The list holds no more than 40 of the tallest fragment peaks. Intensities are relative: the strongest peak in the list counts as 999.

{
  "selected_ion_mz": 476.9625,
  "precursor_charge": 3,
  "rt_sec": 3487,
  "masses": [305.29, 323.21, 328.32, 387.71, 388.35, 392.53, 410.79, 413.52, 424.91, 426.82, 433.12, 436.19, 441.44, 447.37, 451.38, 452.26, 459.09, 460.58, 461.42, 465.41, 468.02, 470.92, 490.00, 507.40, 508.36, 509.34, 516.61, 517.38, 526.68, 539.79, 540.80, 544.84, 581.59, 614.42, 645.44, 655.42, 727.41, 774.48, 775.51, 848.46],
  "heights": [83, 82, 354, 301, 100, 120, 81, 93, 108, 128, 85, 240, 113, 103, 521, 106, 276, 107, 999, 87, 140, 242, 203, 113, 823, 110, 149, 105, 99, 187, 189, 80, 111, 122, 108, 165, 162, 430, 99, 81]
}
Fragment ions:
451.38  y1 +K(+304.21)
508.36  y2 +G
655.42  y3 +F
328.32  y3 2+
645.44  b3 +(+304.21)-IVQ
774.48  b4 +E
387.71  b4 2+
461.42  b5 2+ +F
490.00  b6 2+ +G
452.26  y1 iso1
509.34  y2 iso1
775.51  b4 iso1
Shortlist:
1. (+304.21)-IVQEFGK(+304.21) - 0.99
Modifications: a TMTpro tag on the N-terminus and a TMTpro tag on K7; Precursor mass error: +1.6 ppm; Intensity explained: 54%; Bond coverage: 4 of 6; Protein match: STAM-binding protein (STAMBP, O95630); Location: 181-187; Residues the ladder does not order: I1-Q3

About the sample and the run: This one is from Homo sapiens. Experimental condition: material: retina (macular punch inferior to fovea); mixed in multiplex: post-mortem interval 12 h and 18 h, 7 donors; fraction: high pH fraction 30% acetonitrile. Cleaved with trypsin. Fragment spectra were generated by CID and measured on Orbitrap Eclipse. The fragment scans are low resolution (about ±0.5 m/z).